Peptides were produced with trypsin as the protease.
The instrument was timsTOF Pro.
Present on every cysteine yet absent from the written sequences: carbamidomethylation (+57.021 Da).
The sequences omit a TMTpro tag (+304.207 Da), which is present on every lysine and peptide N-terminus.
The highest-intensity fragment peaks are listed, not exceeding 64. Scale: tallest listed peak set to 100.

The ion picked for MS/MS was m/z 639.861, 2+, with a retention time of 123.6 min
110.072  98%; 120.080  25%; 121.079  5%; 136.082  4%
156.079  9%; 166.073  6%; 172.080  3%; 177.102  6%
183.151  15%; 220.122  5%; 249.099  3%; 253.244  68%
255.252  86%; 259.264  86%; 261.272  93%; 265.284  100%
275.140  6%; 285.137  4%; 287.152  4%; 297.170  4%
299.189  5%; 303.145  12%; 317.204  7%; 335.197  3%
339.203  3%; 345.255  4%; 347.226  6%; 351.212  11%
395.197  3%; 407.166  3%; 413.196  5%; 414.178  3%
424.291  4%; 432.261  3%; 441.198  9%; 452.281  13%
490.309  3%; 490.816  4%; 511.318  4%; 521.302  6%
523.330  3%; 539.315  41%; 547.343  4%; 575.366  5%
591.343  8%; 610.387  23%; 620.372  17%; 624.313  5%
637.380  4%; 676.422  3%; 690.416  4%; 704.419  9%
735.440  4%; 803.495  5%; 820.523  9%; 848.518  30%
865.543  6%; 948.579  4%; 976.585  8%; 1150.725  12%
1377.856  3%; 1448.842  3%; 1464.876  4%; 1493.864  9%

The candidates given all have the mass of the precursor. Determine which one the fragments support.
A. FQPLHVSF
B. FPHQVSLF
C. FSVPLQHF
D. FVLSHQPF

Which one? C, FSVPLQHF.

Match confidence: high
Identified fragments:
- 110.072: imm. H
- 120.080: imm. F
- 285.137: y2-H2O
- 303.145: y2
- 339.203: internal PLQ
- 413.196: y3-H2O
- 414.178: y3-NH3
- 424.291: a1
- 452.281: b1
- 511.318: a2
- 521.302: b2-H2O
- 539.315: b2
- 610.387: a3
- 620.372: b3-H2O
- 624.313: y5-NH3
- 735.440: b4
- 820.523: a5
- 848.518: b5
- 948.579: a6
- 976.585: b6